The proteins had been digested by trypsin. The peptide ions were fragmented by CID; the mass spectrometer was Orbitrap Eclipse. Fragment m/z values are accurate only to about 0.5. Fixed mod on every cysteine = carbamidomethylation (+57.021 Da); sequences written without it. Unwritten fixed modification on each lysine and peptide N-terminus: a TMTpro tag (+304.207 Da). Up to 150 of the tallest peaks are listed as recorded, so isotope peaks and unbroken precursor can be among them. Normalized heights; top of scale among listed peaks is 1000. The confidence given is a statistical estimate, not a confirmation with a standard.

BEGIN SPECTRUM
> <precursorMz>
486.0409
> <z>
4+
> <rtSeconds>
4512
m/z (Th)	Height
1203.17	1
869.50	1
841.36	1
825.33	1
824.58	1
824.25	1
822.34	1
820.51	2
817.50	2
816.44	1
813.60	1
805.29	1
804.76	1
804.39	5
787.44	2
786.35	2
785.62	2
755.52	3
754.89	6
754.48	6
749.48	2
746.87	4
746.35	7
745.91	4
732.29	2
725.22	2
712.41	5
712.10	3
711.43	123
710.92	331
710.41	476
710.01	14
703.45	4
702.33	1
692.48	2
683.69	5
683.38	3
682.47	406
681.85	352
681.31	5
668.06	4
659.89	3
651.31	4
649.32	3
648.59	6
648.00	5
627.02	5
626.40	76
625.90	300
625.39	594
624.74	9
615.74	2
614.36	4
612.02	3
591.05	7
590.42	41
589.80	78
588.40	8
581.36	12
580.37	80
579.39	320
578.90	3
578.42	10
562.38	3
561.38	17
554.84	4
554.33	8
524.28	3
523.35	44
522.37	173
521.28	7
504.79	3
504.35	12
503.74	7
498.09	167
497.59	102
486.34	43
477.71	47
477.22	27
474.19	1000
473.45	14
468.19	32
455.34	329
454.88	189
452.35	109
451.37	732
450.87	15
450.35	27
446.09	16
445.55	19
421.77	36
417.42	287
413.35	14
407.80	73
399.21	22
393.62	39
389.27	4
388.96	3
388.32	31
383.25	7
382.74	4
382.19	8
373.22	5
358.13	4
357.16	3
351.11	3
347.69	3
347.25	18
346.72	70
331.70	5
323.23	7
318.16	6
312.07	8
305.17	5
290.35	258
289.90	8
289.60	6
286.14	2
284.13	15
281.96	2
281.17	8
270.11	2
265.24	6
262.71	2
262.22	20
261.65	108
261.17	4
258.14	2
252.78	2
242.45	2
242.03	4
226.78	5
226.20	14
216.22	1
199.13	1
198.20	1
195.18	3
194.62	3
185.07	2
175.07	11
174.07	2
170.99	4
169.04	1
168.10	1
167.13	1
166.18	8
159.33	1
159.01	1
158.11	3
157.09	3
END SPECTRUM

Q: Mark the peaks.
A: y1 (451.37), y2 (522.37), y2^2 (261.65), y3 (579.39), y3^2 (290.35), y4^2 (346.72), b5^2 (455.34), b8^2 (589.80), b9^2 (625.39), b10^2 (681.85), b11^2 or y11^2 (710.41), y1+i (452.35), y3+i (580.37)

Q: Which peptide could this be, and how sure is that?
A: AFRDDVVAAIGAK 0.99

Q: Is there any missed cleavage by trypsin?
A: The count is 1, after R3.